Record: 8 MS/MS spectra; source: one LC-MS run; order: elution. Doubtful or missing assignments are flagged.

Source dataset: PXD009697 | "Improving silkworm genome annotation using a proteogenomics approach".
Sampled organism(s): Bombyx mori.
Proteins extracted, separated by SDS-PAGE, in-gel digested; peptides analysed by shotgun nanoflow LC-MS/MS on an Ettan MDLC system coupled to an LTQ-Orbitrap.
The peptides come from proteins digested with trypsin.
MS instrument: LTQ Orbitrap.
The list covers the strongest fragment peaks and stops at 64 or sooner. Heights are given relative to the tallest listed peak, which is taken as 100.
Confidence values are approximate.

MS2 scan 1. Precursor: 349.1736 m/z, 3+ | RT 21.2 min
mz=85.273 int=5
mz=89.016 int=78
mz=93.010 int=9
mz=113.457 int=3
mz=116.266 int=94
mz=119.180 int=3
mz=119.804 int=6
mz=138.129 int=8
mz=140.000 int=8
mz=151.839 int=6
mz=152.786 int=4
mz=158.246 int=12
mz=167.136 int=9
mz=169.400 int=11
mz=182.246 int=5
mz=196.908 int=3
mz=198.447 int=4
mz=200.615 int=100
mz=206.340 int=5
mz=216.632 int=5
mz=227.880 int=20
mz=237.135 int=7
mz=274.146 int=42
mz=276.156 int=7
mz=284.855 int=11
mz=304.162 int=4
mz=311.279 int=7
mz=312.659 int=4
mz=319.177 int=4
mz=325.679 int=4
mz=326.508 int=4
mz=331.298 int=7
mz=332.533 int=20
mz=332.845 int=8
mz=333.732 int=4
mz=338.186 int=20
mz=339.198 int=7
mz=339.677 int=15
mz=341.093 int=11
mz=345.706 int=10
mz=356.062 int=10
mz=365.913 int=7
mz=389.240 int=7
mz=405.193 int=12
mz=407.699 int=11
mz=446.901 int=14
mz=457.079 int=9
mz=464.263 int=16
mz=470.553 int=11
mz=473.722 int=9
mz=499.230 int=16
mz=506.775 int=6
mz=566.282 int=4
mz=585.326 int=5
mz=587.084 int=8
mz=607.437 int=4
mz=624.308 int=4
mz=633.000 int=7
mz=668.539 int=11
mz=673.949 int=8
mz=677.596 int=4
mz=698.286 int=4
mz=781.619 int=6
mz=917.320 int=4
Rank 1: VHFDDKER - 0.50
Measured neutral mass: 1044.499 Da
Explained peaks: 274.146 = y4^2+; 499.230 = b4; 405.193 = y6^2+; 473.722 = y7^2+; 237.135 = b2; 216.632 = y3^2+; 304.162 = y2

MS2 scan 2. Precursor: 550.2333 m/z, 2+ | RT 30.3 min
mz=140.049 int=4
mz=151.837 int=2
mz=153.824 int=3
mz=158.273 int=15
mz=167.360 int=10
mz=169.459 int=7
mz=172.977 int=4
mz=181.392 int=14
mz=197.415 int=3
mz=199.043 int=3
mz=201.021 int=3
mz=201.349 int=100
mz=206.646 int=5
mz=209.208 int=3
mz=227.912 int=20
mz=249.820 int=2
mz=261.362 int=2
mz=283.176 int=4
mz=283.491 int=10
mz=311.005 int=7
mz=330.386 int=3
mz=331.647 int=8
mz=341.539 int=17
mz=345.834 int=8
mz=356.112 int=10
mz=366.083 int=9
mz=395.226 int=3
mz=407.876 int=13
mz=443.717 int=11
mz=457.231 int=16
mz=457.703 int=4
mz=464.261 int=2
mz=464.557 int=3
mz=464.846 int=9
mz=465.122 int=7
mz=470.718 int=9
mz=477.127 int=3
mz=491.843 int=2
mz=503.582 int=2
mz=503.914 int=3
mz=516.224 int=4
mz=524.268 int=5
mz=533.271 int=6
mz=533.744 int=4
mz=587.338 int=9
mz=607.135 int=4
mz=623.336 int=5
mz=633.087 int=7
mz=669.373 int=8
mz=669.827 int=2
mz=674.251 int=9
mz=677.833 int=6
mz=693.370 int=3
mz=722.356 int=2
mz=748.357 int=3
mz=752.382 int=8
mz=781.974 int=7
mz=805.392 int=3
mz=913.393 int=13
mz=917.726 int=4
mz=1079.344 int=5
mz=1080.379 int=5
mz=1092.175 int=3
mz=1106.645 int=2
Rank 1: N[+0.9840]AC[+58.0055]EVQ[+0.9840]TFK - 0.80
Measured neutral mass: 1098.452 Da
Explained peaks: 913.393 = y7; 752.382 = y6; 623.336 = y5; 524.268 = y4; 477.127 = b4; 395.226 = y3

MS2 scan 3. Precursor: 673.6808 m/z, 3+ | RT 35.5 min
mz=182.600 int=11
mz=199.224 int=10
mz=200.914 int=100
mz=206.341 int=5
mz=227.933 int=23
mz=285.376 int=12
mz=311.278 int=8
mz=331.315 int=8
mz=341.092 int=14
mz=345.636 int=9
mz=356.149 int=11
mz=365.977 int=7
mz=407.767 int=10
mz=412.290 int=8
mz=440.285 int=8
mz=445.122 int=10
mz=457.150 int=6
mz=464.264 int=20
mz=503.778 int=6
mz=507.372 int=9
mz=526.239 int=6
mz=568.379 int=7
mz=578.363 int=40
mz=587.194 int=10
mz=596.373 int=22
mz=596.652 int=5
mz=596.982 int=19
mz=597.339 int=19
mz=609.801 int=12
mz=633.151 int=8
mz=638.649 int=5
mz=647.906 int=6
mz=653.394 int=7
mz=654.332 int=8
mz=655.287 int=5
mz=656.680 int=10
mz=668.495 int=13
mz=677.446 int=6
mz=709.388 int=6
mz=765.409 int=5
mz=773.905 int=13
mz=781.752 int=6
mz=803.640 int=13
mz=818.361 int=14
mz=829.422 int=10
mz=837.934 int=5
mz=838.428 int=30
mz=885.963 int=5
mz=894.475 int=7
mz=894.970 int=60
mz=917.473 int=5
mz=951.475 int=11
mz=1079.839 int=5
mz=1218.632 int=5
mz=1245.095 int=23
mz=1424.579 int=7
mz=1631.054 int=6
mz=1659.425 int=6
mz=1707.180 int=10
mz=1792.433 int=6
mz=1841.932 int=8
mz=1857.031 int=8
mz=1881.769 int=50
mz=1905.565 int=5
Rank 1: TEIEEAKPN[Deamidated]GALDEVFKK - 0.85
Theoretical neutral mass: 2018.0208 Da | From protein: 27 kDa glycoprotein (Q8T113) | Protein's organism: Bombyx mori | Measured neutral mass: 2018.021 Da | Order taken from the database: T1-E2, A6-K7, P8-N9, G10-L12, D13-K18
Explained peaks: 894.970 = y16^2+; 838.428 = y15^2+; 596.982 = y16^3+; 773.905 = y14^2+; 829.422 = y15-H2O^2+; 503.778 = y9^2+; 709.388 = y13^2+; 885.963 = y16-H2O^2+; 765.409 = y6; 655.287 = b6-H2O; 1218.632 = y11

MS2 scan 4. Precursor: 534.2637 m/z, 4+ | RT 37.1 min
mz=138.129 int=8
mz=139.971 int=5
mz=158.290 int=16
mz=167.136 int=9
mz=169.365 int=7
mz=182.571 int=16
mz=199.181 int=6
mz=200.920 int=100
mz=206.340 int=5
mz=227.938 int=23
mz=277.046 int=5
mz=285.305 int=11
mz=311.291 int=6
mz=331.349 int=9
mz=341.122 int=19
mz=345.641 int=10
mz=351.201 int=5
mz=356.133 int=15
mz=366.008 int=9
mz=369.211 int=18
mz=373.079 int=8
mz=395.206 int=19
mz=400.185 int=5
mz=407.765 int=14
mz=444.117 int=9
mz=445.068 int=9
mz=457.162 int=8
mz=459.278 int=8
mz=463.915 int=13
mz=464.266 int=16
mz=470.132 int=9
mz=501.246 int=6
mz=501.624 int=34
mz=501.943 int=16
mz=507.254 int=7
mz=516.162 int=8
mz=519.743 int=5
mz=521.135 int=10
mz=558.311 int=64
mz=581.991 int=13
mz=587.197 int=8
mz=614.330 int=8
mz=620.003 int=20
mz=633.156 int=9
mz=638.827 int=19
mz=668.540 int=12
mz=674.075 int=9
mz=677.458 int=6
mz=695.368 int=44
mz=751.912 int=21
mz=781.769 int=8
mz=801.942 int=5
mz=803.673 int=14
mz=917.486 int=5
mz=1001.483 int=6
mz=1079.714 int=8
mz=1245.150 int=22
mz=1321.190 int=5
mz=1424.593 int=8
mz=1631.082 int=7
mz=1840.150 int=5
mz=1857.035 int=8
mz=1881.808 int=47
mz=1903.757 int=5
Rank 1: C[+58.0055]DNAAVILFKPDLDEQ[+0.9840]KR - 0.75
Measured neutral mass: 2133.026 Da
Explained peaks: 558.311 = y14^3+; 695.368 = y11^2+; 751.912 = y12^2+; 620.003 = y16^3+; 395.206 = y6^2+; 638.827 = y10^2+; 463.915 = y11^3+; 581.991 = y15^3+; 444.117 = b4-H2O; 373.079 = b3-H2O; 501.246 = y8^2+; 1001.483 = y8; 277.046 = b2

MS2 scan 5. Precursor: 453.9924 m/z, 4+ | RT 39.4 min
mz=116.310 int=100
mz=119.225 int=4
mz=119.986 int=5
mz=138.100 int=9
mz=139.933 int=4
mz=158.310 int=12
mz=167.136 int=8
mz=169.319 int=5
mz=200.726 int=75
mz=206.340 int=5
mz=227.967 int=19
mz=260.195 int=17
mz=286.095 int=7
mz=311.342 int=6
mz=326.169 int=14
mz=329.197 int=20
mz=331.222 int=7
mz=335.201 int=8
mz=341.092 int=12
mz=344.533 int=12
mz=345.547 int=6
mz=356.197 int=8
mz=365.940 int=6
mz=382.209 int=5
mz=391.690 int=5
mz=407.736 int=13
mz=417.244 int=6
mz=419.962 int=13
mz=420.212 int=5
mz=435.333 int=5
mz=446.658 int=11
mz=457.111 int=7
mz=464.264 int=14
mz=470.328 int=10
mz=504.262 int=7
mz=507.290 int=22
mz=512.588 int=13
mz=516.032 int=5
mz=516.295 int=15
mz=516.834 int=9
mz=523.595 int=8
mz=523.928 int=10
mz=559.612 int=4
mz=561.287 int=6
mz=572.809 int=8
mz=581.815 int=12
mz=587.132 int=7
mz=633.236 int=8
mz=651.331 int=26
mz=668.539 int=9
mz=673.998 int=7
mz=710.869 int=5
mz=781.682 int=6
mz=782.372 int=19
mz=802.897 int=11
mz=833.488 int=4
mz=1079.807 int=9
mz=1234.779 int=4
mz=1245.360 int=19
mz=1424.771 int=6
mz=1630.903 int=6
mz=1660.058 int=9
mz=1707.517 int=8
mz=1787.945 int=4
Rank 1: LLDHILQPTMFEDIK - 0.75
Measured neutral mass: 1811.940 Da
Explained peaks: 651.331 = y5; 507.290 = b9-H2O^2+; 782.372 = y6; 260.195 = y2; 516.295 = b9^2+; 326.169 = y5^2+; 581.815 = b10^2+; 572.809 = b10-H2O^2+; 504.262 = y4; 417.244 = b7^2+; 710.869 = b12-H2O^2+; 391.690 = y6^2+; 833.488 = b7

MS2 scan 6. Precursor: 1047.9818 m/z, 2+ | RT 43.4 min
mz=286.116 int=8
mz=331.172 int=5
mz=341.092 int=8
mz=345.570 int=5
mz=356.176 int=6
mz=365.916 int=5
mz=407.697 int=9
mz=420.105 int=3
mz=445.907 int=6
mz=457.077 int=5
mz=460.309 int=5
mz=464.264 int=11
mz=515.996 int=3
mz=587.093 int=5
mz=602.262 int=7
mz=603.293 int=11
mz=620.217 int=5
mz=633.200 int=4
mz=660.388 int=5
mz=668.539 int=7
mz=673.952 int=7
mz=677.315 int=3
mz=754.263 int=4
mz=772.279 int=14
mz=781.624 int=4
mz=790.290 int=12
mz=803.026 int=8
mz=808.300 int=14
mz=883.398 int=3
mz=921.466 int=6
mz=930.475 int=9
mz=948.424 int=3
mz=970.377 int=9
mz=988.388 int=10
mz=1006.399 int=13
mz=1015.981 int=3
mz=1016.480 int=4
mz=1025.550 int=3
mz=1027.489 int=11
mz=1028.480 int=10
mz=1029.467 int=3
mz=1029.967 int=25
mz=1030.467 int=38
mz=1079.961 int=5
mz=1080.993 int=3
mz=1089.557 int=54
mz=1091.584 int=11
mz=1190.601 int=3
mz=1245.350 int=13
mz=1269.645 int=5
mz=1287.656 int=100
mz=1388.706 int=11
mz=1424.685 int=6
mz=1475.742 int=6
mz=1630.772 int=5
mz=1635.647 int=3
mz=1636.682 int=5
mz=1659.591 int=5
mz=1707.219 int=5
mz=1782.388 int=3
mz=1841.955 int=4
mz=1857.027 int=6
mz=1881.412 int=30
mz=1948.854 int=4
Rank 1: SLEEC[+58.0055]STPTPANM[+15.9949]AESLIK - 0.90
From protein: 27 kDa glycoprotein (Q8T113) | Protein's organism: Bombyx mori | Measured neutral mass: 2093.949 Da
Explained peaks: 1287.656 = y12; 1089.557 = y10; 808.300 = b7; 1006.399 = b9; 790.290 = b7-H2O; 1388.706 = y13; 988.388 = b9-H2O; 1475.742 = y14; 921.466 = y8; 1269.645 = y12-H2O; 460.309 = y4; 660.388 = y6; 620.217 = b5; 1016.480 = precursor-CH4SO^2+ isotope; 1948.854 = b18; 883.398 = y16^2+; 420.105 = int. EEC[+58.0055]; 1635.647 = b15; 1015.981 = precursor-CH4SO^2+; 1190.601 = y11

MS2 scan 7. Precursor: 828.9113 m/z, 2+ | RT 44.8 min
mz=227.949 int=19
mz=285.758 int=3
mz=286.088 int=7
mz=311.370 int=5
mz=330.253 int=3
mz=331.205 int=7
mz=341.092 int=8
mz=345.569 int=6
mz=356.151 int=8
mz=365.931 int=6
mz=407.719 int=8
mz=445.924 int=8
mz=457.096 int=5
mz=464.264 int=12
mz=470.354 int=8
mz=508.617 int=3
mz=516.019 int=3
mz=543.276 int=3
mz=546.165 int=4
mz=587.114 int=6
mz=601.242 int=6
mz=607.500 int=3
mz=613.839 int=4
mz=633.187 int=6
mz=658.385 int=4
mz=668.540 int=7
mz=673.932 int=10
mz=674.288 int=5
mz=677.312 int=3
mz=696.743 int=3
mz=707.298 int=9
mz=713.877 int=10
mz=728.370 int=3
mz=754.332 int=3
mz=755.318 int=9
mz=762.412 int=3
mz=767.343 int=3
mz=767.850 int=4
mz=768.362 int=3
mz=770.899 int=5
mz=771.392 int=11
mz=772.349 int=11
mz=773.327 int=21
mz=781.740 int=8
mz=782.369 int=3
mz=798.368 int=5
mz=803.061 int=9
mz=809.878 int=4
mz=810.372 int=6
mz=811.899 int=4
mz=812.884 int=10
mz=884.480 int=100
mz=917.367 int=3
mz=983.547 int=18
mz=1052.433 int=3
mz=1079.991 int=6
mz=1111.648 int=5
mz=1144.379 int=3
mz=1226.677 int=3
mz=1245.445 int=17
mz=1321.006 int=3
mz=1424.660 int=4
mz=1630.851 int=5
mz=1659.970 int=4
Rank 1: N[Deamidated]N[Deamidated]AEDKVPEVEAALR - 0.50 or NN[Deamidated]AEDKVPEVEAALR via the M+1 peak - 0.30 or N[Deamidated]NAEDKVPEVEAALR via the M+1 peak - 0.20
A deamidated peptide is hard to tell from a heavier isotope of the unmodified one.
From protein: 27 kDa glycoprotein (Q8T113) | Protein's organism: Bombyx mori | Measured neutral mass: 1655.808 Da
Explained peaks (top candidate): 884.480 = y8; 773.327 = b7; 983.547 = y9; 771.392 = y14^2+; 713.877 = y13^2+; 755.318 = b7-H2O; 1111.648 = y10; 613.839 = y11^2+; 546.165 = b5; 658.385 = y6; 1226.677 = y11

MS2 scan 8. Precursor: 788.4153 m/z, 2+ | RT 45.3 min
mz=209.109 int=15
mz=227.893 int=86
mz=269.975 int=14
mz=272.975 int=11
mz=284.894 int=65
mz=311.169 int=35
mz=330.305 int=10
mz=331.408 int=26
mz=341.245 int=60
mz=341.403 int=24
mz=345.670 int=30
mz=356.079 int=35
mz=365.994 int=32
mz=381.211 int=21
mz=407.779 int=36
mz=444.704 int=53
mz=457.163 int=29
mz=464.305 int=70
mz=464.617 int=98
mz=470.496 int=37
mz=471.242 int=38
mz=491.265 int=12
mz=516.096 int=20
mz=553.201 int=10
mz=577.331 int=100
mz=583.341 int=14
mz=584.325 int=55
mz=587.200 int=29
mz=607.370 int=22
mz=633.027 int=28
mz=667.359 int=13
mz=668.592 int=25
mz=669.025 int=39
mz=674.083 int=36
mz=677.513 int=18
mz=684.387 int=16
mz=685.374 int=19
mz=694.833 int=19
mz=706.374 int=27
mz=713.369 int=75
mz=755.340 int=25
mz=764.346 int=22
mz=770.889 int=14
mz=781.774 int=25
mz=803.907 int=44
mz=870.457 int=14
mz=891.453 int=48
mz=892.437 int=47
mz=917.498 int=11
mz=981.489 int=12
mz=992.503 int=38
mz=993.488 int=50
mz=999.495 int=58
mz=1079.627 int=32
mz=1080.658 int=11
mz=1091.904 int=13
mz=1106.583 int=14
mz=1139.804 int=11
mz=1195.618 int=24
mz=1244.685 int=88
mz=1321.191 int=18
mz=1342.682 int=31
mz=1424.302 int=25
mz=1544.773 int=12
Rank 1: VLEQ[Deamidated]LTGQQ[Deamidated]PVFSK - 0.75 or VLEQLTGQ[Deamidated]Q[Deamidated]PVFSK - 0.15
These differ only in where the modification sits.
From protein: Ribosomal protein L11 (RpL11, Q5UAS8) | Protein's organism: Bombyx mori | Measured neutral mass: 1574.816 Da
Explained peaks (top candidate): 577.331 = y5; 999.495 = b9; 584.325 = b5; 891.453 = y8; 992.503 = y9; 471.242 = b4; 1342.682 = b12; 706.374 = y6; 1195.618 = b11; 381.211 = y3; 685.374 = b6; 870.457 = b8; 667.359 = b6-H2O; 981.489 = b9-H2O